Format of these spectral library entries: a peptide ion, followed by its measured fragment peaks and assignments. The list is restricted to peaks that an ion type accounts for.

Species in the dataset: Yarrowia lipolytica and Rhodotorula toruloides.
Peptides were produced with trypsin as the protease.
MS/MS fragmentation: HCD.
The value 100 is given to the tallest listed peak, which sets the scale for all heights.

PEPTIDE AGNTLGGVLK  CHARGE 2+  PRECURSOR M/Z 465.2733
129.065	25	b2
129.101	21	y1-H2O
130.085	12	y1-NH3
147.112	29	y1
216.097	11	int. NT
243.108	12	b3
260.196	24	y2
335.220	11	y7-H2O^2
344.156	11	b4
392.238	29	y8-H2O^2
392.730	24	y8-NH3^2
420.751	18	y9-H2O^2
421.242	12	y9-NH3^2
456.269	57	p-H2O^2
456.765	20	p-NH3^2
473.308	100	y5
586.392	84	y6
687.438	53	y7
784.457	13	y8-NH3
801.486	28	y8
841.481	13	y9-NH3
858.502	24	y9
How sure: 99%

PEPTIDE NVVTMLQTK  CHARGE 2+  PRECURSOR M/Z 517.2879
129.102	6	y1-H2O
147.112	6	y1
173.128	12	int. VT-CO
186.123	100	a2
201.123	12	int. VT
214.118	39	b2
214.155	6	int. LQ-CO
242.150	71	int. LQ
313.186	14	b3
376.219	6	y3
451.758	20	y8-NH3^2
489.302	7	y4
620.342	10	y5
721.391	52	y6
820.459	89	y7
How sure: 99%

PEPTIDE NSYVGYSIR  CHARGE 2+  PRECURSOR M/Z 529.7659
136.075	47	Imm-Y
174.086	24	a2
175.118	16	y1
201.123	8	int. SI
202.081	22	b2
347.133	12	b3-H2O
348.117	7	b3-NH3
365.145	31	b3
375.236	10	y3
520.763	12	p-H2O^2
538.301	8	y4
595.319	100	y5
694.386	78	y6
857.449	58	y7
944.476	13	y8
How sure: 99%

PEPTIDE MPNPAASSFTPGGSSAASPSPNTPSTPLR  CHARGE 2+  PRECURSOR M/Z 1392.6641
175.118	10	y1
343.141	9	b3
385.253	17	y3
451.227	10	int. PNPAA
511.233	19	b5
582.268	36	b6
669.300	15	b7
670.389	37	y6
756.333	9	b8
885.388	13	b9-H2O
903.400	19	b9
982.531	45	y9
986.429	23	b10-H2O
1004.447	43	b10
1166.611	57	y11
1221.605	12	y26^2
1253.646	31	y12
1324.692	14	y13
1384.161	77	p-NH3^2
1482.754	13	y15
1780.877	54	y19
1781.882	100	y19 isotope
How sure: 99%

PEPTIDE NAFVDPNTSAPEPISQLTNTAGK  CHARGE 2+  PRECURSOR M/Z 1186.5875
120.080	34	Imm-F
158.092	12	a2
186.086	17	b2
204.133	11	y2
212.101	9	int. PN
275.169	14	y3
313.149	18	int. PNT
333.155	66	b3
362.169	16	int. FVD
432.224	10	b4
490.263	10	y5
547.254	10	b5
591.308	18	y6
704.391	9	y7
904.964	11	y18-NH3^2
913.464	16	y18^2
919.482	19	y9
946.427	10	b9
999.443	10	b10-H2O
1000.436	12	b10-NH3
1017.461	13	b10
1129.613	40	y11
1338.690	14	y13-NH3
1355.713	100	y13
1426.755	20	y14
1427.750	22	y14 isotope
1513.773	15	y15
1514.769	23	y15 isotope
1614.851	10	y16
1825.947	14	y18
How sure: 99%